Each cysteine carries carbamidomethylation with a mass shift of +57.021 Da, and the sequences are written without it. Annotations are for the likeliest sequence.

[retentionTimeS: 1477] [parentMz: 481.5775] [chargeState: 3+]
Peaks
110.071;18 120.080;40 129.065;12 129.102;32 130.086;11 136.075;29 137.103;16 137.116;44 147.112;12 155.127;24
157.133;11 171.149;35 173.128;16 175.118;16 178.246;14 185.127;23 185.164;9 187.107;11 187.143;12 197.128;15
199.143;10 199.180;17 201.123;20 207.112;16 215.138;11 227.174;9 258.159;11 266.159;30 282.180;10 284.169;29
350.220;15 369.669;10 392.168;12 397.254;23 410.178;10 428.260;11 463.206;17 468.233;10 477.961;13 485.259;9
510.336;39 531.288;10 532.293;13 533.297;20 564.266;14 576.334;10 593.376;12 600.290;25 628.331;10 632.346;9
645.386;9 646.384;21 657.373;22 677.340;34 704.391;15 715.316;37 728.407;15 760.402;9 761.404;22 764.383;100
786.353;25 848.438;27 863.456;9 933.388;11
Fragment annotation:
137.116,y1-18
120.080,imm(F)
510.336,y4
715.316,b6
266.159,y2-18
284.169,y2
786.353,b7
600.290,b5
155.127,y1
397.254,y3
657.373,y5
728.407,y6
593.376,y5-64
933.388,b8
468.233,b4-17
485.259,b4
Top hit: K(+8.01)SFNDDAM(+15.99)LIEK(+8.01)
Estimated confidence: 0.99
Modifications: a heavy SILAC label on K1, oxidation on M8 and a heavy SILAC label on K12 | Theoretical neutral mass: 1441.7094 Da | Bonds covered: 8 of 11 | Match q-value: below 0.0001 | Neutral mass: 1441.711 Da

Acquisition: The sample comes from Homo sapiens. Recorded for this sample: strain: PC-3; material: cells; extract: streptavidin pull-down of APEX-biotinylated proteins; silac mix: light empty-vector APEX control and heavy APEX-G3BP1. Digested with trypsin. Instrument = Orbitrap Fusion Lumos; fragmentation = HCD.